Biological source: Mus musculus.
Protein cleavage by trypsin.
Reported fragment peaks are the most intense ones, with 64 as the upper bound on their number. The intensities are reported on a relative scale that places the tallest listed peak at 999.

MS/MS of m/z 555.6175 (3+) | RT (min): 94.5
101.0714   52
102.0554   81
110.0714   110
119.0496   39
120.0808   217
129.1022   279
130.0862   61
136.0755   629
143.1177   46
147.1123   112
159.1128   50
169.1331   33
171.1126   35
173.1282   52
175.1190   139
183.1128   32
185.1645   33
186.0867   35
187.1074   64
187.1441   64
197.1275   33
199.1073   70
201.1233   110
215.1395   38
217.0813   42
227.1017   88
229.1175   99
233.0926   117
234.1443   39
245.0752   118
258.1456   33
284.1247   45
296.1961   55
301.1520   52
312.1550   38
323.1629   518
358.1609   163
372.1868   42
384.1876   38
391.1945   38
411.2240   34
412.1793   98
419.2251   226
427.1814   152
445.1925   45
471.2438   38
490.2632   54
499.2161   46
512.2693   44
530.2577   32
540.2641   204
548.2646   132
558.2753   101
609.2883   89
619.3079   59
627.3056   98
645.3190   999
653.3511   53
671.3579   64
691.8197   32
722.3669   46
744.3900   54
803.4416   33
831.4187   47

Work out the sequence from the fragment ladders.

For the precursor at m/z 555.6175 in charge state 3+, the neutral mass is 1663.831 Da.

y series from the C-terminal end, starting value H2O + H+ (19.018):
y1 147.1123: +128.0945 = K
y2 234.1443: +87.0320 = S
y4 419.2251: +185.0808 = a gap consistent with A + N, or G + Q
y5 548.2646: +129.0395 = E
y6 645.3190: +97.0544 = P
y7 744.3900: +99.0710 = V
y8 831.4187: +87.0287 = S
Step from the final y ion to the whole peptide (MH+): 833.42 = a gap (residues unknown)

b series, read from the N-terminus, starting from a proton (1.007):
b2 229.1175: +228.1102 = a gap consistent with D + L/I, or E + V, or M + P
b3 358.1609: +129.0434 = E
b4 471.2438: +113.0829 = L/I
b5 558.2753: +87.0315 = S
b6 671.3579: +113.0826 = L/I

b 671.3579 plus y 831.4187 differs from the neutral mass plus two protons by 163.07 = Y

Together the steps give <gap 228.1102>ELSLYSVPE<gap 185.0808>SK, with each open stretch written as its mass. L is written for L/I.

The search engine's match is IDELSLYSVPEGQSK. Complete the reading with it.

- ID: calculated 228.111, observed 228.1102
- GQ: calculated 185.080, observed 185.0808
Peptide mass: 1663.830 Da (calculated).

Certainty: 99%
Ions assigned: 101.0714 [Imm-Q], 102.0554 [Imm-E], 129.1022 [y1-18], 130.0862 [y1-17], 136.0755 [Imm-Y], 147.1123 [y1], 159.1128 [int(SV-28)], 169.1331 [int(VP-28)], 186.0867 [int(GQ)], 187.1074 [int(SV)], 197.1275 [int(VP)], 199.1073 [int(PE-28)], 201.1233 [a2], 217.0813 [int(DE-28)], 227.1017 [int(PE)], 229.1175 [b2], 234.1443 [y2], 245.0752 [int(DE)], 284.1247 [int(PEG)], 323.1629 [y6(2+)], 358.1609 [b3], 412.1793 [int(PEGQ)], 419.2251 [y4], 445.1925 [int(DELS)], 471.2438 [b4], 499.2161 [int(PEGQS)], 530.2577 [y5-18], 540.2641 [b5-18], 548.2646 [y5], 558.2753 [b5], 627.3056 [y6-18], 645.3190 [y6], 653.3511 [b6-18], 671.3579 [b6], 744.3900 [y7], 831.4187 [y8]